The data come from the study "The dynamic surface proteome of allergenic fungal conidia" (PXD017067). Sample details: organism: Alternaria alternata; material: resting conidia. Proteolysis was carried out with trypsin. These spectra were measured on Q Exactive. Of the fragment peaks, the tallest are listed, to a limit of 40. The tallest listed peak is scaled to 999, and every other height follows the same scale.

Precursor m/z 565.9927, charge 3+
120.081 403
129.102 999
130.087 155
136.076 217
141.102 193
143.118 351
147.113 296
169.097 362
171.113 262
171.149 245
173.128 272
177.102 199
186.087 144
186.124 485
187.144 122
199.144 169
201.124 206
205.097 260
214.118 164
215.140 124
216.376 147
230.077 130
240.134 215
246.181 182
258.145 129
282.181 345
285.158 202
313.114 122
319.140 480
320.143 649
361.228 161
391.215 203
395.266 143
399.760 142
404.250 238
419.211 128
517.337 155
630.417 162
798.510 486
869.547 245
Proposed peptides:
#1 VANVNDTIAPALIKEK: 99%
Mods: none
Calculated mass: 1694.9567 Da
Cleavages seen: 8 of 15
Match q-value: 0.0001
Protein: Enolase (ENO, Q9HDT3)
Residues: 66-81
Specificity: one end was not made by the enzyme
Order not fixed by the main ion series: V1-A2, V4-I8, P10-A11, K14-E15
Peak identities:
129.102 y1-H2O
798.510 y7
143.118 a2
282.181 int. IAP
147.113 y1
171.113 b2
869.547 y8
404.250 y3
240.134 int. APA
285.158 b3
630.417 y5
130.087 y1-NH3
517.337 y4
395.266 int. PALI
399.760 y7++
258.145 y2-H2O